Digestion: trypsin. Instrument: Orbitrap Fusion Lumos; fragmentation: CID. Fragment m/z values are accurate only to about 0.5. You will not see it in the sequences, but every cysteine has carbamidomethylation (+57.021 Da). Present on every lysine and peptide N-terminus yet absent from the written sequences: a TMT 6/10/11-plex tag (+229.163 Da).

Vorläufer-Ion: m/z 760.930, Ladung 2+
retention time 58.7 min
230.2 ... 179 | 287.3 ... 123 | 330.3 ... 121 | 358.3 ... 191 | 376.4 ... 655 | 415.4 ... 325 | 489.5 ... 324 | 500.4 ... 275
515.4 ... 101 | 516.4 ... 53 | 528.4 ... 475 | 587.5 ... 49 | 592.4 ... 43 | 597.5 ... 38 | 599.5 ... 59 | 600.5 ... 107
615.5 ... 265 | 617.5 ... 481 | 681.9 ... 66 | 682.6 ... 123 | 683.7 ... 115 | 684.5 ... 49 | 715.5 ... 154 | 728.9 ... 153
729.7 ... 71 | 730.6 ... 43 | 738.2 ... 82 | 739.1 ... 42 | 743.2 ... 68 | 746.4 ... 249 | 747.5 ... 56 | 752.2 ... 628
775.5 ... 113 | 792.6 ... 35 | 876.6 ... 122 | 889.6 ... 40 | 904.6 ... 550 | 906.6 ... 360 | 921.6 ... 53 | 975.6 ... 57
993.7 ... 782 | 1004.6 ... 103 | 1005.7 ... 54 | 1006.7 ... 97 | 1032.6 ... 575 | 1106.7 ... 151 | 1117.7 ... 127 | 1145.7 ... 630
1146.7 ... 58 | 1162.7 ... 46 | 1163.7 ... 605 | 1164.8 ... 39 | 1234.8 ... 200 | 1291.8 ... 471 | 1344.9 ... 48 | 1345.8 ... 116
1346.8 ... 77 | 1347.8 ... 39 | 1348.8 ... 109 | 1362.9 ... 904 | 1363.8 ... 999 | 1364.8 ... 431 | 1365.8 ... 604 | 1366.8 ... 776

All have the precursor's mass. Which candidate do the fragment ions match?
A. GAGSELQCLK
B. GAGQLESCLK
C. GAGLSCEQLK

GAGLSCEQLK, option C. Number of matched b and y ions: 11 for A, 11 for B and 18 for C.

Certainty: 99%
Matched peaks:
mz,ion
287.3,b1
330.3,a2
358.3,b2
376.4,y1
415.4,b3
489.5,y2
500.4,a4
528.4,b4
587.5,a5
597.5,b5-H2O
599.5,y3-H2O
600.5,y3-NH3
615.5,b5
617.5,y3
746.4,y4
752.2,prec-H2O²⁺
775.5,b6
889.6,y5-NH3
904.6,b7
906.6,y5
975.6,y6-H2O
993.7,y6
1004.6,a8
1032.6,b8
1106.7,y7
1117.7,a9
1145.7,b9
1163.7,y8
1164.8,y8+i
1234.8,y9